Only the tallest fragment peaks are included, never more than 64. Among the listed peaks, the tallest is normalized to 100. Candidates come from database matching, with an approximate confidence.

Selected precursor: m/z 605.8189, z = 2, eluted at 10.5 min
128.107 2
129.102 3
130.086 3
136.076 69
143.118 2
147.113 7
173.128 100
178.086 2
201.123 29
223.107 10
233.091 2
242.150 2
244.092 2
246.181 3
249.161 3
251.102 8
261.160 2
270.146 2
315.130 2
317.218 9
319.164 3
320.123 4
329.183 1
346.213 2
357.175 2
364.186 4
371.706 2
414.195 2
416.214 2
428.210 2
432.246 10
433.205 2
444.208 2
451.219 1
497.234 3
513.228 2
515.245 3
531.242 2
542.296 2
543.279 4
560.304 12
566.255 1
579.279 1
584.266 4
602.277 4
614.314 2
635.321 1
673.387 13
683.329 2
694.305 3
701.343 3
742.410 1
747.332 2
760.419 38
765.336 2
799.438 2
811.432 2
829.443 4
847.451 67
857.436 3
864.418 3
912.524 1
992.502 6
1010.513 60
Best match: SLYSSLQDAVK (prob. 99%)
Monoisotopic mass: 1209.6241 Da; Precursor mass error: -0.7 ppm; Share of listed intensity explained: 88%; Bond coverage: 9 of 10; Neutral mass: 1209.623 Da; Residues the ladder does not order: S1-L2
Matched peaks: 147.113: y1 | 246.181: y2 | 317.218: y3 | 432.246: y4 | 560.304: y5 | 673.387: y6 | 760.419: y7 | 847.451: y8 | 1010.513: y9 | 201.123: b2 | 364.186: b3 | 451.219: b4 | 129.102: y1-H2O | 130.086: y1-NH3 | 542.296: y5-H2O | 543.279: y5-NH3 | 742.410: y7-H2O | 371.706: y7-H2O++ | 829.443: y8-H2O | 992.502: y9-H2O | 433.205: b4-H2O | 173.128: a2 | 223.107: internal YS-CO | 233.091: internal YS-H2O | 242.150: internal LQ | 244.092: internal QD | 251.102: internal YS | 315.130: internal QDA | 329.183: internal SLQ | 357.175: internal LQD | 414.195: internal QDAV | 416.214: internal SSLQ | 444.208: internal SLQD | 136.076: imm. Y

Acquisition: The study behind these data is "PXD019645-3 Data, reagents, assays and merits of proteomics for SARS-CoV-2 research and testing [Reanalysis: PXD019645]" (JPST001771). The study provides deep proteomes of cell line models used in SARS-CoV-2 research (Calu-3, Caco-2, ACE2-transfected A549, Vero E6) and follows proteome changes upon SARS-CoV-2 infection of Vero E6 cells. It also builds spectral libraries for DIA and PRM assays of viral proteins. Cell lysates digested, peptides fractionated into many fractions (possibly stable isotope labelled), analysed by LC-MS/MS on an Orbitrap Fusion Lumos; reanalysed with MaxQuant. Digestion: trypsin. The measurements were made on Orbitrap Fusion Lumos.